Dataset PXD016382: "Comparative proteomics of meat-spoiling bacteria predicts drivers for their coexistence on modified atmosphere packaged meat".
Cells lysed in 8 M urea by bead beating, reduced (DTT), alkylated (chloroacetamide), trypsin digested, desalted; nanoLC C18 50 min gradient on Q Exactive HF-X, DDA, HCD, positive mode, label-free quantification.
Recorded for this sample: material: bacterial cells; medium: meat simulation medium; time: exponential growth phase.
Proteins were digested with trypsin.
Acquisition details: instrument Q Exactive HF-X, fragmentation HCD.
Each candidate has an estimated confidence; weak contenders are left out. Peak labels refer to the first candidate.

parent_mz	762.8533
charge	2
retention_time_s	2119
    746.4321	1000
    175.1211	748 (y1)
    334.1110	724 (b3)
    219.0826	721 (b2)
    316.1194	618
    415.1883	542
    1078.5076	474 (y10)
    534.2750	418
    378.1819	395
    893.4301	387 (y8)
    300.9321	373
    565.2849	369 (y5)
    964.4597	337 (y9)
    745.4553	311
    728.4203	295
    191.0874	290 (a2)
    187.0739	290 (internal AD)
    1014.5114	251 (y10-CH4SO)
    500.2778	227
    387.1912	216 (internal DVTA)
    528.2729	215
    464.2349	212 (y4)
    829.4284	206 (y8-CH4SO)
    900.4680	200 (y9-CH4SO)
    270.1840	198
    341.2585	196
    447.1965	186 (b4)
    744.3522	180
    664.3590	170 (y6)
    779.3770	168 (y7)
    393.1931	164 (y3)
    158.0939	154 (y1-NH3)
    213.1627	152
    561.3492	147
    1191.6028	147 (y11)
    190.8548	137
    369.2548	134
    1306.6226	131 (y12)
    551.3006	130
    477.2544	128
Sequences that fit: {"M[+15.9949]ADLNANDVTAAM[+15.9949]R": 0.99}
Modified residues: oxidation on M1 and oxidation on M13
Calculated mass: 1523.6708 Da
Mass error: +13.9 ppm
Bonds covered: 11 of 13
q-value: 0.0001
Source protein: Large ribosomal subunit protein uL11 (rplK, A0A9Q3XTG7)
Protein positions: 111-124
Taxon: Leuconostoc gasicomitatum
Observed mass: 1523.692 Da